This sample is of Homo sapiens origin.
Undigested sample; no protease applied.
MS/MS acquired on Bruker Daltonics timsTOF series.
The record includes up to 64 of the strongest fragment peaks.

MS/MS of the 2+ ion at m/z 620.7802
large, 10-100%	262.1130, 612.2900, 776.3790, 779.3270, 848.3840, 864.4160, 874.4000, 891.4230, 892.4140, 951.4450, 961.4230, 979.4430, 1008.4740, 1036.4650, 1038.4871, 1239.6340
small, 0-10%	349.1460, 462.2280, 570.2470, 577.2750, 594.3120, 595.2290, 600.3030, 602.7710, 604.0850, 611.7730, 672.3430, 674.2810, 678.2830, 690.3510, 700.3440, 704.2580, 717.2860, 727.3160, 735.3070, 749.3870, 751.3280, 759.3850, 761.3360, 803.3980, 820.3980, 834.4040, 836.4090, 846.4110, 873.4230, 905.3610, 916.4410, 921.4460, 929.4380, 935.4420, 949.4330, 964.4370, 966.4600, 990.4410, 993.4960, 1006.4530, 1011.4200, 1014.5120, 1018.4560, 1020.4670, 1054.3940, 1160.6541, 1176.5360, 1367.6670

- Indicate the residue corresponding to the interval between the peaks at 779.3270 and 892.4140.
  Subtraction gives 113.0870, which matches the residue mass of leucine or isoleucine (L/I) (113.0841).

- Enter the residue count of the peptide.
  Its length is 11 residues.

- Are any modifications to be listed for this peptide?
  None.

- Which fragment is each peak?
  262.1130 -> y2 | 349.1460 -> y3 | 462.2280 -> y4 | 776.3790 -> y7 | 891.4230 -> y8 | 1038.4871 -> y9 | 678.2830 -> b6 | 779.3270 -> b7 | 892.4140 -> b8 | 979.4430 -> b9 | 1036.4650 -> b10 | 759.3850 -> y7-NH3 | 873.4230 -> y8-H2O | 1020.4670 -> y9-H2O | 761.3360 -> b7-H2O | 874.4000 -> b8-H2O | 961.4230 -> b9-H2O | 1018.4560 -> b10-H2O | 751.3280 -> a7 | 864.4160 -> a8 | 951.4450 -> a9 | 1008.4740 -> a10 | 611.7730 -> precursor-H2O(2+)

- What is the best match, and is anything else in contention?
  DSFDRGTLSGW
Match confidence: 99%

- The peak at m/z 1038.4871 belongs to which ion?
  For m/z 1038.4871, the assignment is y9: the last 9 residues (FDRGTLSGW), charge 1+.

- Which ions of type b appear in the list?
  b6, b7, b8, b9 and b10.

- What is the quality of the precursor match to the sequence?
  The computed m/z is 620.7833; the error is therefore -5.0 ppm.

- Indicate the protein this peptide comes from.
  Calnexin (CANX, P27824), residues 73 to 83.